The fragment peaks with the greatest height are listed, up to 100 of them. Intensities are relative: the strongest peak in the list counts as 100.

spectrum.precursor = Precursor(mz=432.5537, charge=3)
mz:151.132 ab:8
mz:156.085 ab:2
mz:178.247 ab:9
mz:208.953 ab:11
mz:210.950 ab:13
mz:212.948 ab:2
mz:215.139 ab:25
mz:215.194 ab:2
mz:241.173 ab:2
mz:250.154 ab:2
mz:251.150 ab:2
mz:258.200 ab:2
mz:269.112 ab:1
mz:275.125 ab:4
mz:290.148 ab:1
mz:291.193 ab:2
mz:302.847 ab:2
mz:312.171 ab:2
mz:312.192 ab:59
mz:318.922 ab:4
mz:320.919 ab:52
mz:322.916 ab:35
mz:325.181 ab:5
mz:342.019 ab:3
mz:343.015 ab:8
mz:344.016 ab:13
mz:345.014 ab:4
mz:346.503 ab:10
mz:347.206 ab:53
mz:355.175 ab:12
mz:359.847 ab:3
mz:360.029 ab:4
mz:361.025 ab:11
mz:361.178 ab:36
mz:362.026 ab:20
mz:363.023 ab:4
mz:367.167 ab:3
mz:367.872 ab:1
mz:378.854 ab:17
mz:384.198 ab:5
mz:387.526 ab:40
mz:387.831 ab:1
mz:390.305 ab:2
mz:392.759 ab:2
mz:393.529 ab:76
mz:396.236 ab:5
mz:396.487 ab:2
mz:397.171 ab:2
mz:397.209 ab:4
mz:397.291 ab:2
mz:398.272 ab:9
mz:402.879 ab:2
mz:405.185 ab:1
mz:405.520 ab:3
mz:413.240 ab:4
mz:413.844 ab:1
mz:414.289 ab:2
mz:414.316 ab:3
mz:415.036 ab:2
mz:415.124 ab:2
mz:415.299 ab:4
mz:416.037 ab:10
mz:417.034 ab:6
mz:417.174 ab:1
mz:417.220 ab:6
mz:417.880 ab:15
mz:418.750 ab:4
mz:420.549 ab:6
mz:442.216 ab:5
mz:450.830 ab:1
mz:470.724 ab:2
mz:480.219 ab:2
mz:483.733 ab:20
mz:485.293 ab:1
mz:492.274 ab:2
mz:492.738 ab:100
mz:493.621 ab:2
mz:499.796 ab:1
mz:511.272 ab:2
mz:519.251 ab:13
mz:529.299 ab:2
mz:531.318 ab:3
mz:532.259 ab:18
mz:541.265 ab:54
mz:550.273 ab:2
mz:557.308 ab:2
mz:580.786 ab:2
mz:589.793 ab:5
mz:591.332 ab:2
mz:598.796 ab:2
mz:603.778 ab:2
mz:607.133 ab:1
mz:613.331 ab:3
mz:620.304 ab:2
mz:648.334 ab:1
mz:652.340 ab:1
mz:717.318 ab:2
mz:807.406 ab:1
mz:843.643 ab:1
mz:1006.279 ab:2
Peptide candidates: {"HHFGKEFTPPV": "medium, 75%"}
Fragment assignments: y2+ at 215.139, y3+ at 312.192, y4+ at 413.240, y9++ at 511.272, b2+ at 275.125, b7++ at 442.216, b8++ at 492.738, b9++ at 541.265, b10++ at 589.793, b8-H2O++ at 483.733, b9-H2O++ at 532.259, b10-H2O++ at 580.786, precursor++ at 648.334

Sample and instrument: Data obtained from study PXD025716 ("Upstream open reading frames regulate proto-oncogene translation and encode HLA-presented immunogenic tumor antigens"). This sample is of Homo sapiens origin. Experimental condition: material: CD34-enriched hematopoietic progenitor cells from mobilized blood; clinical group: benign (no hematological malignancy); extract: HLA class I peptides (W6/32 immunoaffinity); method: nano-LC-MS/MS, Orbitrap Fusion Lumos, CID, positive. Proteolytic digestion was not part of the sample preparation. Fragmentation: CID.